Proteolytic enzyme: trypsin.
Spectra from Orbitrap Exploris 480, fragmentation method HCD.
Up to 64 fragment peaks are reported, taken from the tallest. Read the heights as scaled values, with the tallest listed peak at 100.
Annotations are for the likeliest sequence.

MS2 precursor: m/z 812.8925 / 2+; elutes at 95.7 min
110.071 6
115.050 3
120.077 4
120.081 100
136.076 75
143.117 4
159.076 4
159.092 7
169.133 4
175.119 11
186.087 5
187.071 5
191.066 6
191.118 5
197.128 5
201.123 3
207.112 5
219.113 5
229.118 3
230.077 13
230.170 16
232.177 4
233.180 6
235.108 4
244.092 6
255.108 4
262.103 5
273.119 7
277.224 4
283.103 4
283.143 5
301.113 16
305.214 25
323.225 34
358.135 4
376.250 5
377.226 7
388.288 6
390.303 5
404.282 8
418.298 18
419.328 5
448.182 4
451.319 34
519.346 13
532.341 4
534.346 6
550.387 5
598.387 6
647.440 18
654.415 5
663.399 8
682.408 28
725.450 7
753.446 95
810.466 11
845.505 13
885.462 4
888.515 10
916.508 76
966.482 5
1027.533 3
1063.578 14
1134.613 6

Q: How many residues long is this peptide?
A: 13 residues in total.

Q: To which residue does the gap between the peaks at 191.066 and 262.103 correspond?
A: Gap: 71.037 | Match: alanine (A) | Residue mass: 71.037

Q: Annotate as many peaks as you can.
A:
- y2 +GD, 191.066
- y3 +A, 262.103
- b1 +(tmtpro)-L, 418.298
- b2 +T, 519.346
- b3 +Y, 682.408
- b4 +A, 753.446
- b5 +Y, 916.508
- b6 +F, 1063.578
- b7 +A, 1134.613
- y3-H2O, 244.092
- a1, 390.303
- a3, 654.415
- a4, 725.450
- a5, 888.515
- internal-GG, 115.050
- internal-DA-CO, 159.076
- internal-AGG, 186.087
- internal-DA, 187.071
- internal-FA-CO, 191.118
- internal-YA-CO, 207.112
- internal-FA, 219.113
- internal-GGD, 230.077
- internal-YA, 235.108
- internal-AGGD, 301.113
- imm(F), 120.081
- imm(Y), 136.076
- whole tag, 305.214

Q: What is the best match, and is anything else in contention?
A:
1. (tmtpro)-LTYAYFAGGDAGD 99%

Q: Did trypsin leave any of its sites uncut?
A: Zero.

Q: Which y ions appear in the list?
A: y2 and y3.

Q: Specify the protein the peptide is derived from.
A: Fibrinogen gamma chain (FGG, P02679), residues 302 to 314.

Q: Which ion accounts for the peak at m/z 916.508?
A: That peak, m/z 916.508, is b5: the first 5 residues (LTYAY), charge 1+.